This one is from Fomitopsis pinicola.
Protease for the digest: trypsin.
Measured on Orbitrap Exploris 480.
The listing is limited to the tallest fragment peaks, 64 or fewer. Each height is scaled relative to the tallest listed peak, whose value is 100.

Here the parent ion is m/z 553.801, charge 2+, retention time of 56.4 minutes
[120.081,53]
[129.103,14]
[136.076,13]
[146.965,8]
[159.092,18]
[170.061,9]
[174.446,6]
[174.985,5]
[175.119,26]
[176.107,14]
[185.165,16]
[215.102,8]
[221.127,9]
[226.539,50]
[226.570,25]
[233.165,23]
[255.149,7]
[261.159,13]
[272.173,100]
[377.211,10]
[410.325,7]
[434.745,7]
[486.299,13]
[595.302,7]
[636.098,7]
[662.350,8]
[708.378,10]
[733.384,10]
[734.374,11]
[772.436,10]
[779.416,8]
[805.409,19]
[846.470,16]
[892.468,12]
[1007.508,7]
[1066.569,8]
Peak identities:
- y2+, 272.173
- y1+, 175.119
- y6+, 708.378
- y7+, 779.416
- b2+, 215.102
- y2-NH3+, 255.149
- y5+, 595.302
Candidate peptides:
1) VDLALAHDPR | very high, 99%
Modified residues: none; Molecular formula: C48H79N15O15; Share of listed intensity explained: 28%; Measured neutral mass: 1105.587 Da; Termini: one end was not made by the enzyme; Order taken from the database: V1-D2, A6-D8